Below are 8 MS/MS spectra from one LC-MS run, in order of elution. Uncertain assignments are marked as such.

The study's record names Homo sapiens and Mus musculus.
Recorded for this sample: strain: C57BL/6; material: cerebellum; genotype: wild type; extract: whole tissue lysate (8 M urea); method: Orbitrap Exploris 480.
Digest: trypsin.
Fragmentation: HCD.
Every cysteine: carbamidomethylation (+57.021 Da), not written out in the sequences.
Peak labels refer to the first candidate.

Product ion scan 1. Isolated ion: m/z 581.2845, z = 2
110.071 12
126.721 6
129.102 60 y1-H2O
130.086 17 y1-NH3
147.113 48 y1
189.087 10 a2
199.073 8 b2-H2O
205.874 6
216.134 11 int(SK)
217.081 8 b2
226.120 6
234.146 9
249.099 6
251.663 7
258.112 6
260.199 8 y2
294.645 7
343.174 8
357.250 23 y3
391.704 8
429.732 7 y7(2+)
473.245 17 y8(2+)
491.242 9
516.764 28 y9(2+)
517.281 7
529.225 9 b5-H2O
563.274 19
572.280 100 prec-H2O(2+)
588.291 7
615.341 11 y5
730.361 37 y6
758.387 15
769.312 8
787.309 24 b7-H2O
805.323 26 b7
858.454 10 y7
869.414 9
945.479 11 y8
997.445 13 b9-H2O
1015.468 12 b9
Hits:
#1 ESSKDEEPLK	secure, 99%
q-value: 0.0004
Neutral mass: 1160.554 Da
Order taken from the database: none

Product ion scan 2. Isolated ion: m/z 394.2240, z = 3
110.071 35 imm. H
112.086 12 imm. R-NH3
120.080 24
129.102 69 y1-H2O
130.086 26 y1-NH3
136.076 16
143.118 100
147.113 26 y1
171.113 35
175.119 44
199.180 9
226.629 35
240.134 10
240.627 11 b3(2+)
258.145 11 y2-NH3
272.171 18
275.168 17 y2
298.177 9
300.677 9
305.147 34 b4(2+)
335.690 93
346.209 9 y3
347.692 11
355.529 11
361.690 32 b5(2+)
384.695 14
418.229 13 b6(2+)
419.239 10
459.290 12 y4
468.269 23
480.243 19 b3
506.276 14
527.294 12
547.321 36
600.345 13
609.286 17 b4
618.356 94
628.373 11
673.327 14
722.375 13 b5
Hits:
#1 RWHELLAQK	secure, 99%
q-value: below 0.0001
Neutral mass: 1179.650 Da
Order taken from the database: R1-H3

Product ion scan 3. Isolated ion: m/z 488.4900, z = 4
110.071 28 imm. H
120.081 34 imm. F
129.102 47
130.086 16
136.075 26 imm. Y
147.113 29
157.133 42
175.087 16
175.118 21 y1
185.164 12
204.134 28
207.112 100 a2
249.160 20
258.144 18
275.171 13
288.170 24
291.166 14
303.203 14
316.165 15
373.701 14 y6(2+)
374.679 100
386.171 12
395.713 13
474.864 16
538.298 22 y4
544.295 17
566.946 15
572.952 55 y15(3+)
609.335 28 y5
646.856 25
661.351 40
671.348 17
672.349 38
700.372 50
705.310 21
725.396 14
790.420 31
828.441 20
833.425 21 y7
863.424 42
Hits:
#1 SFSSDRSHTLSHASYLR	probable, 90%
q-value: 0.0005
Neutral mass: 1949.931 Da
Order taken from the database: S1-F2, S3-L10, S14-L16

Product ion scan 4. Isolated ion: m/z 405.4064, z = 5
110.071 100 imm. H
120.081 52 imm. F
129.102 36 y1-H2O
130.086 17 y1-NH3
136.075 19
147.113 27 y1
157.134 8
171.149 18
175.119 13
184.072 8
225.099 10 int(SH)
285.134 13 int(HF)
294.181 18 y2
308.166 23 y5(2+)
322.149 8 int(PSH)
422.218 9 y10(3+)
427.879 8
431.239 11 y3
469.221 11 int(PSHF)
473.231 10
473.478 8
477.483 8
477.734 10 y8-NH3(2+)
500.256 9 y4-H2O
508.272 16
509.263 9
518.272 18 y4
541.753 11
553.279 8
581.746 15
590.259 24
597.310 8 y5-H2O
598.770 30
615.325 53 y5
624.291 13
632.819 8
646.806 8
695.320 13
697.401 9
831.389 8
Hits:
#1 VNNHFFHRENLPSHFK	probable, 90%
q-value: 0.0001
Neutral mass: 2021.996 Da
Order taken from the database: V1-F6, H7-L11

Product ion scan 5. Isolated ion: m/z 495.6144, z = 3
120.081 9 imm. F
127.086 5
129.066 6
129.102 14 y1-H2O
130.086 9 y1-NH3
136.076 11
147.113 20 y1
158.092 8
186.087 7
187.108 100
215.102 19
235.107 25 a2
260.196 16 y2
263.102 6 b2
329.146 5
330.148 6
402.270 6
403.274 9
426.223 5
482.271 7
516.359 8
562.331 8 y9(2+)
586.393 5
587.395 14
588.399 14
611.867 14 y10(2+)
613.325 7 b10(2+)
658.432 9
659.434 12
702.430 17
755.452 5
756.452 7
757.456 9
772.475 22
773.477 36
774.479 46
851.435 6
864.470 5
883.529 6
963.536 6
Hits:
#1 DFVIRTHLQDLK	probable, 90%
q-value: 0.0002
Neutral mass: 1483.821 Da
Order taken from the database: D1-F2, I4-D10

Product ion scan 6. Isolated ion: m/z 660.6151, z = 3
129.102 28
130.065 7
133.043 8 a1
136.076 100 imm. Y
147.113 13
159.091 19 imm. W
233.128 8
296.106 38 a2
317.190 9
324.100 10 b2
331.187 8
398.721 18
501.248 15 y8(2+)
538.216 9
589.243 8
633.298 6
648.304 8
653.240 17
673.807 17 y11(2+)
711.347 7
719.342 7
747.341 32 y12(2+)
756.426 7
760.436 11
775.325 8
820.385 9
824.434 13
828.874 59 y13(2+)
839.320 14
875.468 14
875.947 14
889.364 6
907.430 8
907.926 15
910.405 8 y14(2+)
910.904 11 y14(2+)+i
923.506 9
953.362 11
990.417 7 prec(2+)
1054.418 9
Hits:
#1 CYYFSEEPRDWNTGR	probable, 90%
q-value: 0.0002
Neutral mass: 1978.823 Da
Order taken from the database: S5-E7, P8-R15
Likely also present: YPIEHGIITNWDDM(+15.99)EK, charge 3, m/z 659.64; its peaks: y1 147.113, y4 538.216, y5 653.240, y6 839.320, y7 953.362, y8 1054.418

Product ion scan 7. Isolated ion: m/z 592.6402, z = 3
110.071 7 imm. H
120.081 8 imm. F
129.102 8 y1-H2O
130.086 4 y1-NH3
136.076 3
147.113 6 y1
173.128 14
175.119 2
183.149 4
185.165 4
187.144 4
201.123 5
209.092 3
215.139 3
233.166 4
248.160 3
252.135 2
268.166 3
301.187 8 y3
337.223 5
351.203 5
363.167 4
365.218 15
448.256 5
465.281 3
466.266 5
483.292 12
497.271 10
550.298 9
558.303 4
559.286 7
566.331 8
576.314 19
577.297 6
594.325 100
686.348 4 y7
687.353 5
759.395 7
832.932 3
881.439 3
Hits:
#1 NPFAHLAEPLDAAQPGK	uncertain, 60%
Neutral mass: 1774.899 Da

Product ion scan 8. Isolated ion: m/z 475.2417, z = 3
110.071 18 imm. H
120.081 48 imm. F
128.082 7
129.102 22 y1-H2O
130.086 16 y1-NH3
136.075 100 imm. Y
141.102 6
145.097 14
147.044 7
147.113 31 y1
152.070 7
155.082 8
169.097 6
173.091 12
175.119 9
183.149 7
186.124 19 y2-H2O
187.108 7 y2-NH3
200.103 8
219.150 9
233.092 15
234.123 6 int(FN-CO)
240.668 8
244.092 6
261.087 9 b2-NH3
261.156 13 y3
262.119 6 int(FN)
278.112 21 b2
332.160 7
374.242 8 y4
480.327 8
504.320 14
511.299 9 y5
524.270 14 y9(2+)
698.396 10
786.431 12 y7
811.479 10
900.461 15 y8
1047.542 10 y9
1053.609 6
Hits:
#1 YNVFNFQHIGGK	secure, 99%
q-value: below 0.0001
Neutral mass: 1422.703 Da
Order taken from the database: Y1-N2, F6-Q7
Likely also present: ATAQELLGHPFLK, charge 3, m/z 475.60; its peaks: b2 173.091, y4 504.320, y6 698.396, y7 811.479, y9 1053.609